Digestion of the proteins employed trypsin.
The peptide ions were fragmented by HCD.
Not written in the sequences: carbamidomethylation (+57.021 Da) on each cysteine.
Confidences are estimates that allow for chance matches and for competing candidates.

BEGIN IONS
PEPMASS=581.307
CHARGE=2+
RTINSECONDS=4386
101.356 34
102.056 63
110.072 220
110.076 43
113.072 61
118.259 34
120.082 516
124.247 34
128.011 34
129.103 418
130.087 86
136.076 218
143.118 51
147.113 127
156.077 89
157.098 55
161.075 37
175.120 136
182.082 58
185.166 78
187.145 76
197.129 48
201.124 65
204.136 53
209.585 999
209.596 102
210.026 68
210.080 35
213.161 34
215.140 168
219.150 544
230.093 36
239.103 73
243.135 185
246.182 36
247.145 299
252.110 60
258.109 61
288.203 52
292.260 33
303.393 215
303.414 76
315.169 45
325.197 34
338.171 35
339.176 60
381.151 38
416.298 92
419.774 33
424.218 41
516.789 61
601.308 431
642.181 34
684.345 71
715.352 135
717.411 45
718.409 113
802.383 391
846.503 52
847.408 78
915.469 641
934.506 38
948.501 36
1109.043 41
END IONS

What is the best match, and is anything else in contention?
FVLSNPNTNR
Est. probability: 99%
Could also be: nothing close

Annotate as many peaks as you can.
ion	m/z
Imm-F	120.082
y1	175.120
a2	219.150
b2	247.145
internal LSN	315.169
y5	601.308
y6	715.352
y7	802.383
y8	915.469

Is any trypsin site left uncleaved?
Missed sites: 0.

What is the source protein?
LD35843p (Dmel\CG8187, Q7K1W5), residues 331 to 340.

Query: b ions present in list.
b2.